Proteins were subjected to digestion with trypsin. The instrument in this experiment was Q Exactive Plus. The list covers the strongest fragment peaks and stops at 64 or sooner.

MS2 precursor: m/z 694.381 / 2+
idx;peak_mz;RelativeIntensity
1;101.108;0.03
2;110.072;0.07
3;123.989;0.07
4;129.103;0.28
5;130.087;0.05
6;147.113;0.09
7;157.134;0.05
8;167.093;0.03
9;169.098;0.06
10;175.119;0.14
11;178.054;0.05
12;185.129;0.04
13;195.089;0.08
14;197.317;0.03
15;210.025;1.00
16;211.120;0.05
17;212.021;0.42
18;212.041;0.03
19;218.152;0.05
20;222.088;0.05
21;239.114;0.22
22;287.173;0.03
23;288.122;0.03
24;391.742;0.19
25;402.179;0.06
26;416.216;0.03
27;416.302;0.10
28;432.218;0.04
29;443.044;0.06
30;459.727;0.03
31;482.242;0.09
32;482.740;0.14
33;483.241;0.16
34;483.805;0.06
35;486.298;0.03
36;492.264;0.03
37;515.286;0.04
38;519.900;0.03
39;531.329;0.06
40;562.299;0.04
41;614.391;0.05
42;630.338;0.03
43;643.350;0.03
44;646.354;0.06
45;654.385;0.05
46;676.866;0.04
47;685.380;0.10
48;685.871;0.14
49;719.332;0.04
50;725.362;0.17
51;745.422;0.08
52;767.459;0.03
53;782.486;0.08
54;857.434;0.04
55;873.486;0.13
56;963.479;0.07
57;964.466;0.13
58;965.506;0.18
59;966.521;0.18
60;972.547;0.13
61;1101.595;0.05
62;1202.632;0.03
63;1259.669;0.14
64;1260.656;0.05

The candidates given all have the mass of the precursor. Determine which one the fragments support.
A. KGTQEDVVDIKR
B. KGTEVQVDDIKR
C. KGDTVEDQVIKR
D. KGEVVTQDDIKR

Candidate B, KGTEVQVDDIKR.

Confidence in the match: very high
Peak assignments: a1 (101.108), b2-NH3 (169.098), y1 (175.119), b3 (287.173), internal GTE (288.122), b4 (416.216), y3 (416.302), b5 (515.286), y4 (531.329), y11^2 (630.338), b6 (643.350), y5 (646.354), prec-H2O^2 (685.380), prec-NH3^2 (685.871), y6 (745.422), b8 (857.434), y7 (873.486), y8 (972.547), y9 (1101.595), y10 (1202.632), y11 (1259.669)